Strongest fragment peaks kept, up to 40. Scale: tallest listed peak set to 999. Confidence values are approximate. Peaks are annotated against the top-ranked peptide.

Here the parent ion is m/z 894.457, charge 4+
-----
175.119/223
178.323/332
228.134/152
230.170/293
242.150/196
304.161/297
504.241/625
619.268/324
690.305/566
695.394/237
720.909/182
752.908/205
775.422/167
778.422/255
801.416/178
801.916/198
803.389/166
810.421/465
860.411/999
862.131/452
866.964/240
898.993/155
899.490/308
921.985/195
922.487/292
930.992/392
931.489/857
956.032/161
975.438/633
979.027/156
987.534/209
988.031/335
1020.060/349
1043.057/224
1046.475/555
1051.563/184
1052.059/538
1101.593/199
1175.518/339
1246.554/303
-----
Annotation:
- 175.119: y(1)+ +R
- 304.161: y(2)+ +E
- 504.241: y(4)+ +AE
- 619.268: y(5)+ +D
- 690.305: y(6)+ +A
- 803.389: y(7)+ +L
- 860.411: y(8)+ +G
- 975.438: y(9)+ +D
- 1046.475: y(10)+ +A
- 1175.518: y(11)+ +E
- 1246.554: y(12)+ +A
- 866.964: b(11)++
- 987.534: b(13)++ +QL
- 1051.563: b(14)++ +Q
- 801.916: b(10)-NH3++
- 922.487: b(12)-NH3++
- 979.027: b(13)-NH3++
- 1043.057: b(14)-NH3++
- 228.134: internal QV
- 242.150: internal LQ
- 230.170: whole tag
- 988.031: b(13)++ isotope
Top candidate: [TMT6plex]-MVALMQEK[TMT6plex]N[Deamidated]DLQLQVQAEADGLADAEER
Match confidence: low
Alternative assignments: [TMT6plex]-MVALMQ[Deamidated]EK[TMT6plex]NDLQLQVQAEADGLADAEER (very low)
From protein: Myosin-4 (Myh4, Q5SX39) | Location: 881-908

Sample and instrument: Sample organism: Mus musculus. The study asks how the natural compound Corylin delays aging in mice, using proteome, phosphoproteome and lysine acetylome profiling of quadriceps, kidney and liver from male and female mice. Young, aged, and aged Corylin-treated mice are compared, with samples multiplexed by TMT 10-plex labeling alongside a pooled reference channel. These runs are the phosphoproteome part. Sample details: strain: C57BL/6J; material: quadriceps muscle; extract: TiO2 phosphopeptide enrichment (acetyl-lysine flow-through); sex: male; mixed groups: young, aged, aged + Corylin, pooled reference. Cleaved with trypsin. For these measurements the instrument was Orbitrap Fusion Lumos.